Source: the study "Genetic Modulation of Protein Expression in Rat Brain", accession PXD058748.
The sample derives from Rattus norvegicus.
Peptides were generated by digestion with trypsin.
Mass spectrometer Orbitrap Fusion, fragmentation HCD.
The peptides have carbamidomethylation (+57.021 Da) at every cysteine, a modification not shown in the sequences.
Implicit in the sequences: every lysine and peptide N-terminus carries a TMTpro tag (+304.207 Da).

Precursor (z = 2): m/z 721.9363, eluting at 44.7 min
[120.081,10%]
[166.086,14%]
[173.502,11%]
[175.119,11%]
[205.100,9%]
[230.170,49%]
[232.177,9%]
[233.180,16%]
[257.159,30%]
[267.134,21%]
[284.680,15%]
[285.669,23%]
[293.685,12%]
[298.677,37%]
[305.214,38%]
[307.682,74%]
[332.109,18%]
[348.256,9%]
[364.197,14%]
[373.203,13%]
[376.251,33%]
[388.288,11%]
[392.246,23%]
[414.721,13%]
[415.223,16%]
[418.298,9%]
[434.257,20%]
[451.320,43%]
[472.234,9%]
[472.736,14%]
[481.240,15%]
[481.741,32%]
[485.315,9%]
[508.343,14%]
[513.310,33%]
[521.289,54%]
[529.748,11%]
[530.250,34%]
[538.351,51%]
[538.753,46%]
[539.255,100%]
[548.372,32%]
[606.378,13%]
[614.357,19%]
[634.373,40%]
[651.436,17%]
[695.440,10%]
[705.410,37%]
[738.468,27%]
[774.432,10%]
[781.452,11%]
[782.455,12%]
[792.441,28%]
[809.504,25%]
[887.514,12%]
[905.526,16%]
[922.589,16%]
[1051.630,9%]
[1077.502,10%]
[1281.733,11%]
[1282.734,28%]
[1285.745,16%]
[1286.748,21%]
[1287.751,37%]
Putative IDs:
- SEIASLSK	near certain
Modifications: only the fixed ones
Formula: C51[13C]14H113N11[15N]4O20
Calculated monoisotopic mass: 1441.8637 Da
Error: -3.9 ppm
Backbone bonds with an ion: 7 of 7
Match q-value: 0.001
Source protein: Golgin subfamily A member 4 (Golga4, Q5U4E6)
Organism: Rattus norvegicus
Neutral mass: 1441.858 Da
Marked peaks: whole tag at 305.21, b1 at 392.25, y1 at 451.32, b2 at 521.29, y2 at 538.35, a3 at 606.38, b3 at 634.37, y3 at 651.44, b4 at 705.41, y4 at 738.47, b5-H2O at 774.43, b5 at 792.44, y5 at 809.50, b6-H2O at 887.51, b6 at 905.53, y6 at 922.59, y7 at 1051.63